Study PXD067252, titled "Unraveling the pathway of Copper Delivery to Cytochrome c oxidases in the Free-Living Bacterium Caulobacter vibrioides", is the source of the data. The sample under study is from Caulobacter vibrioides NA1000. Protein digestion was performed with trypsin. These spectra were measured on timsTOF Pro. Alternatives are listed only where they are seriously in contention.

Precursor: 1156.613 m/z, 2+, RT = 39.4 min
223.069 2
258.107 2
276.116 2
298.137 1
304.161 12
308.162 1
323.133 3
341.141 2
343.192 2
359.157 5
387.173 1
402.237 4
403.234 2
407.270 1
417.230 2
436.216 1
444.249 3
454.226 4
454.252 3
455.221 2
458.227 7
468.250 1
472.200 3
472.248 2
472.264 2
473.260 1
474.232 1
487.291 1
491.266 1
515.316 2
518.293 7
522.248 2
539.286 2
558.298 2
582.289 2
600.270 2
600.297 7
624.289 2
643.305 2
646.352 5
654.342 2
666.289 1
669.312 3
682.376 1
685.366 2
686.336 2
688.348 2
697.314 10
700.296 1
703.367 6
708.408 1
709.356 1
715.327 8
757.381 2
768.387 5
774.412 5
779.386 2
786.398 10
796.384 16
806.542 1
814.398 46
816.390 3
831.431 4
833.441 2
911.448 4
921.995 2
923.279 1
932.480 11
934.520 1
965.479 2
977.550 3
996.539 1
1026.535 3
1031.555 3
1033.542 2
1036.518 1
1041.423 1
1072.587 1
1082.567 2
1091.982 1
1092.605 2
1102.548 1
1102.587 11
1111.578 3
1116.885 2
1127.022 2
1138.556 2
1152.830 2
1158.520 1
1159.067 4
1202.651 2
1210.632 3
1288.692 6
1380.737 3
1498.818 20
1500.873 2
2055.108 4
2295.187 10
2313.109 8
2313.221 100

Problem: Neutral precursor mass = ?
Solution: 2311.211 Da, from (m/z − 1.00728) × 2.

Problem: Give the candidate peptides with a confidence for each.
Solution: EQTLQDVPISVAVTGQQTIER
Confidence: 99%
Close rivals: none in contention

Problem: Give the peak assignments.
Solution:
- b7, 814.398
- y14, 1498.818
- b7-H2O, 796.384
- y2, 304.161
- y8, 932.480
- y10, 1102.587
- a7, 786.398
- b6-H2O, 697.314
- b6, 715.327
- y4, 518.293
- internal-TLQD, 458.227
- b5, 600.297
- y12, 1288.692
- b3, 359.157
- y5, 646.352
- y6, 774.412
- y7, 831.431
- b4-H2O, 454.226
- y19, 2055.108
- b8, 911.448
- b10, 1111.578
- b13, 1380.737
- y9, 1031.555
- b11, 1210.632
- b5-H2O, 582.289
- b3-H2O, 341.141
- b2, 258.107
- y6-NH3, 757.381
- b4-NH3, 455.221

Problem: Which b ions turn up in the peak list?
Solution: b2, b3, b5, b6, b7, b8, b10, b11 and b13.

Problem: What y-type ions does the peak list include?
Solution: y2, y4, y5, y6, y7, y8, y9, y10, y12, y14 and y19.

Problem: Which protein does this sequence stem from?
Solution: TonB-dependent receptor (CCNA_01042, A0A0H3C705), residues 43 to 63.